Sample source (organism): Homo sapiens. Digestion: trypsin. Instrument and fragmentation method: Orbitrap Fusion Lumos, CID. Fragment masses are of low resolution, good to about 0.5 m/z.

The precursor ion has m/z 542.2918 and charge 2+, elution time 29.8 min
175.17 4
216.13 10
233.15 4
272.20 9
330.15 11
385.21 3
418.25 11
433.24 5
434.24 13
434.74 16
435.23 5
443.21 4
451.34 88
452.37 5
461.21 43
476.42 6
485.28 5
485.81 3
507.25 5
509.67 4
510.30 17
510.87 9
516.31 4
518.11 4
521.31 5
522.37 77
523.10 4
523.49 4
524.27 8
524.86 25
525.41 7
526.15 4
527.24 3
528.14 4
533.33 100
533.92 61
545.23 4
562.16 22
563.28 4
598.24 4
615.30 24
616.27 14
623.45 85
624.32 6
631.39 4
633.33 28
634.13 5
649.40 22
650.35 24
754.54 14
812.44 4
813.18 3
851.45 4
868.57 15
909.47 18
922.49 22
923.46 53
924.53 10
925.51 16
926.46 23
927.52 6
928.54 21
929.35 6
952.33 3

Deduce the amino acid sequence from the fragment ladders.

A neutral mass of 1082.569 Da follows from the precursor at m/z 542.2918 with charge 2+.

y ladder, read from the C-terminal end, beginning with water plus a proton (19.018):
y1 451.34: +432.32 = K(+304.21)
y2 522.37: +71.03 = A
y3 623.45: +101.08 = T
y4 754.54: +131.09 = M
y5 868.57: +114.03 = N
Step from the last y ion to MH+: 215.01 = a gap consistent with N + T, or Q + S

The b ladder begins at 1.007 (a proton) and is read from the N-terminus:
b2 216.13: +215.12 = a gap consistent with N + T, or Q + S
b3 330.15: +114.02 = N
b4 461.21: +131.06 = M
b5 562.16: +100.95 = T
b6 633.33: +71.17 = A
What remains between the final b ion and the whole peptide (MH+, less water)? 432.24 = K(+304.21)

So far the sequence reads (215.12 Da)NMTAK[TMTpro], with masses in place of the unread parts.

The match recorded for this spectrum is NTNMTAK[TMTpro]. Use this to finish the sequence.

- NT: calculated 215.091, observed 215.12
The whole peptide comes to 1082.571 Da, against 1082.569 measured.

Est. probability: 99%
Annotated peaks: b2+ = 216.13, b3+ = 330.15, y5++ = 434.74, b4-H2O+ = 443.21, y1+ = 451.34, y1+ iso1 = 452.37, b4+ = 461.21, y6++ = 485.28, y2+ = 522.37, parent-H2O++ = 533.33, b5-NH3+ = 545.23, b5+ = 562.16, b5+ iso1 = 563.28, b6-H2O+ = 615.30, y3+ = 623.45, y3+ iso1 = 624.32, b6+ = 633.33, b6+ iso1 = 634.13, y4+ = 754.54, y5-NH3+ = 851.45, y5+ = 868.57